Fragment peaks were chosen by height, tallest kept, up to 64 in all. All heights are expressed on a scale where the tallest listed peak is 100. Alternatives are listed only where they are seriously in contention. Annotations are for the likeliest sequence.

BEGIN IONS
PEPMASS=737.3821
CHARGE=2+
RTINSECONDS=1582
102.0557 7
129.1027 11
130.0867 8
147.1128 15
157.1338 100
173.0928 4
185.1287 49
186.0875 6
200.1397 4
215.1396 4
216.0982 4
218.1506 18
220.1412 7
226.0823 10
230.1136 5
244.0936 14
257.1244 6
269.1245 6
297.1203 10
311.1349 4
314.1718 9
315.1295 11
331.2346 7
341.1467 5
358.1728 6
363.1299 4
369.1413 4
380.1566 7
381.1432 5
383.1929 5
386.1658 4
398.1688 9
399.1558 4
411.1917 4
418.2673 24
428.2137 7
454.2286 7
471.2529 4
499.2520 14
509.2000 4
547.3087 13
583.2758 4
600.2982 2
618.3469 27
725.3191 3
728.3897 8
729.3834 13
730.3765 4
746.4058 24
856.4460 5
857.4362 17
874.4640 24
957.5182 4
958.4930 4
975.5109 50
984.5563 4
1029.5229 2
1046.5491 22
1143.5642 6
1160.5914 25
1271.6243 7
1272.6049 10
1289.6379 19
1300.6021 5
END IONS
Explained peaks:
102.0557,imm(E)
129.1027,y1-H2O
130.0867,y1-NH3
147.1128,y1
157.1338,a2
173.0928,int(AT)
185.1287,b2
186.0875,int(NA)
200.1397,y2-H2O
216.0982,int(EN-CO)
218.1506,y2
226.0823,int(EN-H2O)
230.1136,int(TQ)
244.0936,int(EN)
257.1244,int(QQ)
297.1203,int(ENA-H2O)
314.1718,b3
315.1295,int(ENA)
331.2346,y3
358.1728,int(TQQ)
411.1917,b4-NH3
418.2673,y4
428.2137,b4
499.2520,b5
547.3087,y5
583.2758,b6-NH3
600.2982,b6
618.3469,y6
729.3834,y7-NH3
746.4058,y7
856.4460,y8-H2O
857.4362,y8-NH3
874.4640,y8
958.4930,y9-NH3
975.5109,y9
1029.5229,y10-NH3
1046.5491,y10
1143.5642,y11-NH3
1160.5914,y11
1271.6243,y12-H2O
1272.6049,y12-NH3
1289.6379,y12
First choice: AIENATQQAESLAK
Confidence: secure, 99%
Mods: none
Formula: C61H104N18O24
Theoretical neutral mass: 1472.7471 Da
Precursor mass error: +1.7 ppm
Bond coverage: 12 of 13
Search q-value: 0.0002
Order not fixed by the main ion series: A1-I2

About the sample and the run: The protease here was trypsin. The peptides were measured on Q Exactive.